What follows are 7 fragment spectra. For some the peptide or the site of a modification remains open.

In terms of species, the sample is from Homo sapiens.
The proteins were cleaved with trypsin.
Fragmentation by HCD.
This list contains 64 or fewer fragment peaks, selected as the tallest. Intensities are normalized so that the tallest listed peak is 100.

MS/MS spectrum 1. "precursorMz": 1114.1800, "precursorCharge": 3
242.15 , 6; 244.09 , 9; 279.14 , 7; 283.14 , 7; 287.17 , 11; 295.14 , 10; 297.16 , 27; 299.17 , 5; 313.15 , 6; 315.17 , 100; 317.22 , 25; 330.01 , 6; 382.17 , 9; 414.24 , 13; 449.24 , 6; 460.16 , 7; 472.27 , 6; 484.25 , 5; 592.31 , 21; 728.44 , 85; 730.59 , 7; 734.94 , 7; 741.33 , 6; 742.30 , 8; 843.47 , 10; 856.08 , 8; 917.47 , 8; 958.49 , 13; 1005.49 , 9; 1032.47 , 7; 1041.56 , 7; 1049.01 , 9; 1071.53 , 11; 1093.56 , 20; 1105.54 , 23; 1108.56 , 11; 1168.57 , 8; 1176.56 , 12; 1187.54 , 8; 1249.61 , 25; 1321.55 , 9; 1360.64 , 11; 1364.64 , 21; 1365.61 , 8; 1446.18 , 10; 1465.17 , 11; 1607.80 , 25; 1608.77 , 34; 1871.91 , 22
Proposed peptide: NSLVSEN[+0.9840]EMMNEKLDQLDGSFDDPNTVVAK - 55% / NSLVSENEMMN[+0.9840]EKLDQLDGSFDDPNTVVAK - 15% / NSLVSENEMMNEKLDQLDGSFDDPNTVVAK with an M+1 precursor - 10% / NSLVSENEMMNEKLDQ[+0.9840]LDGSFDDPNTVVAK - 5%
Ion assignments under the best match:
242.15 QL internal
244.09 NE internal
287.17 a3
295.14 PNT-H2O internal
297.16 b3-H2O
313.15 PNT internal
315.17 b3
317.22 y3
414.24 b4
484.25 b5-NH3
728.44 y7
843.47 y8
917.47 y17 2+
958.49 y9
1105.54 y10
1168.57 y21 2+
1249.61 y12
1364.64 y13

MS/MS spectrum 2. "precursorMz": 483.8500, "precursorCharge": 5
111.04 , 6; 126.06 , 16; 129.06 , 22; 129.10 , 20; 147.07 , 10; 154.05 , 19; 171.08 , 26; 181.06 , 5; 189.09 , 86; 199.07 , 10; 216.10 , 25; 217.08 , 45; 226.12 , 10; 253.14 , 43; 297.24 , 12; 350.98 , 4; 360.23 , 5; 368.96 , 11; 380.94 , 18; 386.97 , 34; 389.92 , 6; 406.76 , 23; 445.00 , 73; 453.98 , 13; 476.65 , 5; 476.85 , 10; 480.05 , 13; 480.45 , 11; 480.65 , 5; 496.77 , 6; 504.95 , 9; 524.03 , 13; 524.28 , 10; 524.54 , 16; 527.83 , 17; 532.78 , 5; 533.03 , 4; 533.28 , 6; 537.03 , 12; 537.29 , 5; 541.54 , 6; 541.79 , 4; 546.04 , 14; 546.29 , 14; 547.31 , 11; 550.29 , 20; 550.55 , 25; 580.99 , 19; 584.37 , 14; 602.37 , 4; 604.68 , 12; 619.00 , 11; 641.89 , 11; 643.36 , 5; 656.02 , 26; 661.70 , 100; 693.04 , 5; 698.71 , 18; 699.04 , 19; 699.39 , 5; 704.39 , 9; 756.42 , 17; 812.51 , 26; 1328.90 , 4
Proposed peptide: SESQGN[+0.9840]ATKNDDLNKPINKGRK - 65% / SESQ[+0.9840]GNATKNDDLNKPINKGRK - 30%
Ion assignments under the best match:
129.10 y1-H2O
189.09 a2
199.07 b2-H2O
217.08 b2
360.23 y3
389.92 y10 3+
406.76 y7 2+
527.83 y9 2+
547.31 y14 3+
580.99 y15 3+
584.37 y10 2+
602.37 y5
604.68 y16 3+
641.89 y11 2+
699.39 y12 2+
756.42 y13 2+
812.51 y7

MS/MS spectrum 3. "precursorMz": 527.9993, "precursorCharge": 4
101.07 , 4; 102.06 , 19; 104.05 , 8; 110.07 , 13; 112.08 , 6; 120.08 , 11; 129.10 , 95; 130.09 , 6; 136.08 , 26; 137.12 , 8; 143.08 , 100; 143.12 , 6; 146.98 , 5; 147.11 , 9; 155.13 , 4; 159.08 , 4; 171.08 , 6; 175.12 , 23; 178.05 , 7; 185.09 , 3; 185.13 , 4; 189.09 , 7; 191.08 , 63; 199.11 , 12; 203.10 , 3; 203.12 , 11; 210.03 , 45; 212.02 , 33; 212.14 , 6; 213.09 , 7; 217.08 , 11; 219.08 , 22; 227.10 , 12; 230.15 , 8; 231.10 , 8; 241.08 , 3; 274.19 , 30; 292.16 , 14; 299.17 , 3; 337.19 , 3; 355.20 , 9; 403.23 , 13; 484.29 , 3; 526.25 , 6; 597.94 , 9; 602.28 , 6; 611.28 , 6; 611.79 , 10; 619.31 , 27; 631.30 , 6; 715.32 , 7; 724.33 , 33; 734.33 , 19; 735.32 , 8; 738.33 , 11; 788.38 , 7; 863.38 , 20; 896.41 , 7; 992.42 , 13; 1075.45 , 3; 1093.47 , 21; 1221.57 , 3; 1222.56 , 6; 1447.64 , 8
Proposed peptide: SMVN[+0.9840]TKPEKTEEDSEEVR - 98%
Formula: C85H141N23O37S
Precursor mass error: +4.8 ppm
Intensity explained: 41%
Ion assignments:
102.06 Imm-E
104.05 Imm-M
175.12 y1
191.08 a2
219.08 b2
274.19 y2
337.19 KPE-H2O internal
355.20 KPE internal
403.23 y3
597.94 y15 3+
602.28 y5-NH3
611.28 y10 2+
619.31 y5
715.32 y12-H2O 2+
724.33 y12 2+
734.33 y6
788.38 y13 2+
863.38 y7
896.41 y15 2+
992.42 y8
1075.45 y9-H2O
1093.47 y9
1221.57 y10
1447.64 y12

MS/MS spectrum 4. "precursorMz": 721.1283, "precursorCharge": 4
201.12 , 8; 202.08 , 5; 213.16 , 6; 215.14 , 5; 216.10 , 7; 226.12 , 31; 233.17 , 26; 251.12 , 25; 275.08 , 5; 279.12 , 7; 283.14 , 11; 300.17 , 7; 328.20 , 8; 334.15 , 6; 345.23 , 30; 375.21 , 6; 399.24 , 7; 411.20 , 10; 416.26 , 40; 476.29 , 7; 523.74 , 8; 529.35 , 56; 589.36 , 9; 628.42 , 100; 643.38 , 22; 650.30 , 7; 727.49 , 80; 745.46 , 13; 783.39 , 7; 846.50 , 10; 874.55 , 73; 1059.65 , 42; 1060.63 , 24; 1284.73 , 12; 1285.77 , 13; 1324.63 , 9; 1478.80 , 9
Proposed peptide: MFDKQQANTIFWSPQGQFVVLAGLR - 90%
Formula: C133H201N35O35S
Precursor mass error: +3.3 ppm
Intensity explained: 78%
Ion assignments:
213.16 VL internal
215.14 TI internal
216.10 NT internal
226.12 PQ internal
251.12 a2
279.12 b2
283.14 PQG internal
328.20 y3-NH3
334.15 FW internal
345.23 y3
375.21 QFV internal
399.24 y4-NH3
411.20 PQGQ internal
416.26 y4
523.74 b9-H2O 2+
529.35 y5
628.42 y6
650.30 b5
727.49 y7
874.55 y8
1059.65 y10
1284.73 y12
1324.63 b11

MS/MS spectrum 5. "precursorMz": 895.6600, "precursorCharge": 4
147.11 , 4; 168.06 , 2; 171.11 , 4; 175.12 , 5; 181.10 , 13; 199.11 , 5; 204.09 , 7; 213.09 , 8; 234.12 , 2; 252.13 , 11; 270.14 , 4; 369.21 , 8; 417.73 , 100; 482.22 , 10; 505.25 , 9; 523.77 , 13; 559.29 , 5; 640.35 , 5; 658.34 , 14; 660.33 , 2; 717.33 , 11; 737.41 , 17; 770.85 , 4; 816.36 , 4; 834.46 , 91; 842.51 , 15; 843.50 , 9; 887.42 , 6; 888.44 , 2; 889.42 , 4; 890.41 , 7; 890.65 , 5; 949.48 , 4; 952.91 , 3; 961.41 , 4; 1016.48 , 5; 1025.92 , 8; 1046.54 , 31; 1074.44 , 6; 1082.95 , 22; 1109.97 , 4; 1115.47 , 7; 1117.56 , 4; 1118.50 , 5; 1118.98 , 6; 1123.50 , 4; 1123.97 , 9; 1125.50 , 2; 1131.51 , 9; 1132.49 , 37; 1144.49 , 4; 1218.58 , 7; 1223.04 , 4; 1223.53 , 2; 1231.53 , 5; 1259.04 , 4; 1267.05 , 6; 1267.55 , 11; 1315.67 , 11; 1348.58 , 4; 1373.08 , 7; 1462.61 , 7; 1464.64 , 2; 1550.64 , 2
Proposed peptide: NFSRPDGLEDSEDSKEDENVPTAPDPPSQHLR with an M+1 precursor - 90%
Formula: C149H228N44O59
Intensity explained: 79%
Ion assignments:
171.11 GL internal
175.12 y1
181.10 PT-H2O internal
199.11 PT internal
213.09 PD internal
234.12 a2
252.13 PTA-H2O internal
270.14 PTA internal
369.21 y6 2+
417.73 y7 2+
482.22 PTAPD internal
505.25 b4
523.77 y9 2+
559.29 y10 2+
640.35 y5
658.34 y12 2+
717.33 b6
737.41 y6
834.46 y7
949.48 y8
961.41 b17 2+
1016.48 b9
1025.92 b18 2+
1046.54 y9
1074.44 b19-NH3 2+
1082.95 b19 2+
1123.97 b20-NH3 2+
1131.51 b10
1132.49 b20 2+
1231.53 b22 2+
1267.05 b23 2+
1267.55 b23 2+ isotope
1315.67 y12
1373.08 b25 2+
1462.61 b13

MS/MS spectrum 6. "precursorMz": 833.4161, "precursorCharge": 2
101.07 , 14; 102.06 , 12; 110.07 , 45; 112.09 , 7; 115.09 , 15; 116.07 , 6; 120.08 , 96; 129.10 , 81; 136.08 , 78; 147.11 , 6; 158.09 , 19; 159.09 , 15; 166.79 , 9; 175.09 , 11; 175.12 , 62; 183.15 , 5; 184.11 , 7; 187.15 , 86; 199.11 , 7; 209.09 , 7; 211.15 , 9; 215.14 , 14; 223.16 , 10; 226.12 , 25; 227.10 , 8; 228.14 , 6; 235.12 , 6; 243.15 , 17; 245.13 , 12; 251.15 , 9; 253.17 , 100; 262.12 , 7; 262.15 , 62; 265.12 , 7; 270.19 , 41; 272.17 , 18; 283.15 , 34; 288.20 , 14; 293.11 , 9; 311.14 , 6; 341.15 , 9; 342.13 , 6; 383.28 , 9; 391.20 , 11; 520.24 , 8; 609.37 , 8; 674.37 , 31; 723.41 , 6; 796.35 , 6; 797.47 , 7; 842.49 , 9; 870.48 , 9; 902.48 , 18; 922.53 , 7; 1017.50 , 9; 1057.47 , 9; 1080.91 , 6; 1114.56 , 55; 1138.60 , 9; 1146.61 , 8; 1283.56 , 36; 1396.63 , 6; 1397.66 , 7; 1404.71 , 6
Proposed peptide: LRIPENFFEEESR - 99%
Formula: C74H112N20O24
Precursor mass error: +1.1 ppm
Intensity explained: 42%
Ion assignments:
102.06 Imm-E
112.09 Imm-R-NH3
120.08 Imm-F
158.09 y1-NH3
175.12 y1
245.13 y2-NH3
253.17 b2-NH3
262.15 y2
270.19 b2
341.15 PEN internal
383.28 b3
391.20 y3
520.24 y4
609.37 b5
723.41 b6
796.35 y6
842.49 a7
870.48 b7
1057.47 y8
1146.61 b9
1283.56 y10
1396.63 y11

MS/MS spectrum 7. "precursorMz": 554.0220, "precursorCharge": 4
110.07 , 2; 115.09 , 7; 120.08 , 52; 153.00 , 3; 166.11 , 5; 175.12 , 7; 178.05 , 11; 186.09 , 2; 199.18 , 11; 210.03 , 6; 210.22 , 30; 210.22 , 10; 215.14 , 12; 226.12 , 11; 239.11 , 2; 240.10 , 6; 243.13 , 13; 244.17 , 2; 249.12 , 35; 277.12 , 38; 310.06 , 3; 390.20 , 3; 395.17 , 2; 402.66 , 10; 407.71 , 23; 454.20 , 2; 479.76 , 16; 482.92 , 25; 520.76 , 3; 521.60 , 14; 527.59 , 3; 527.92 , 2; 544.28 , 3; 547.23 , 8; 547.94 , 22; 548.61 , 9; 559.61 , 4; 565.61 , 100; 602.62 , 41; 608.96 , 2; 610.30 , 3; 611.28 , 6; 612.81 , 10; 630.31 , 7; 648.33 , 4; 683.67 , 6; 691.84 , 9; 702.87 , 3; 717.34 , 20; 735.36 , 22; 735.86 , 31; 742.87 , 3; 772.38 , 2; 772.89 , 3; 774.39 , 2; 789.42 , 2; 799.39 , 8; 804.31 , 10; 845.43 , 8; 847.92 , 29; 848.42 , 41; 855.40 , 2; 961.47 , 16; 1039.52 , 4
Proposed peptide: FEIEPQSSAHEPGGSLSERR - 99%
Formula: C93H145N29O34
Precursor mass error: +3.6 ppm
Intensity explained: 55%
Ion assignments:
110.07 Imm-H
120.08 Imm-F
166.11 y2 2+
175.12 y1
215.14 EI-CO internal
226.12 PQ internal
243.13 EI internal
249.12 a2
277.12 b2
390.20 b3
479.76 y9 2+
544.28 y10 2+
565.61 y16 3+
612.81 y11 2+
648.33 y12 2+
691.84 y13 2+
735.36 y14 2+
735.86 y14 2+ isotope
799.39 y15 2+
847.92 y16 2+
848.42 y16 2+ isotope